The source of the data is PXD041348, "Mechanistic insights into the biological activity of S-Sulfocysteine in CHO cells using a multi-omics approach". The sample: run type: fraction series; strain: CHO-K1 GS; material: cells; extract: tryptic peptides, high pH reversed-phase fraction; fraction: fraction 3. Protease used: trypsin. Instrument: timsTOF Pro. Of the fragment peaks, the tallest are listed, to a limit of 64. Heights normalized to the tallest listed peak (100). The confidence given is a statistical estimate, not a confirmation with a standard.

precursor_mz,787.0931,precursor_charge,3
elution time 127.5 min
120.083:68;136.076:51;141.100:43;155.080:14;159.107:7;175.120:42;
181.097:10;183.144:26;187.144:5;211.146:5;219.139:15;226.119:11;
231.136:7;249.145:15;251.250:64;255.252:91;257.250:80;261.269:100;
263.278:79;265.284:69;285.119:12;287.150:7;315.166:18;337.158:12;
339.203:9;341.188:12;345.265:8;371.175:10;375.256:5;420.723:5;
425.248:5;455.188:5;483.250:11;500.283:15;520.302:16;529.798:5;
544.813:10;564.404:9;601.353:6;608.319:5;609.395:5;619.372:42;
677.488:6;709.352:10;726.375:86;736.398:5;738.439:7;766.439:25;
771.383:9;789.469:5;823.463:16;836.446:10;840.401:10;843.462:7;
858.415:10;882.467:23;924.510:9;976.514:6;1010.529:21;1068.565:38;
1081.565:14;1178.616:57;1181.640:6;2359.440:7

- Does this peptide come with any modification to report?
  Yes, the peptide is modified: a TMTpro tag on the N-terminus.

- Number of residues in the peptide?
  Residue count: 21.

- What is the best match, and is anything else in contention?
  #1 (tmtpro)-QSVFGTSGLPAGAGVPEPLDR (secure, 99%)

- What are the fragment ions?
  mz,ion
120.083,Imm-F
175.120,y(1)
226.119,int. PAG
315.166,y(5)(2+)
339.203,int. GLPA
483.250,y(4)-NH3
500.283,y(4)
520.302,b(2)
619.372,b(3)
709.352,y(6)-NH3
726.375,y(6)
766.439,b(4)
823.463,b(5)
882.467,y(8)
924.510,b(6)
1010.529,y(10)
1068.565,b(8)
1081.565,y(11)
1178.616,y(12)
1181.640,b(9)

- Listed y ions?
  y1, y4, y5, y6, y8, y10, y11 and y12.

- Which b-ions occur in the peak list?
  b2, b3, b4, b5, b6, b8 and b9.

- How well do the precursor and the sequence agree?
  Theory gives m/z 787.0907; the error is then +3.0 ppm.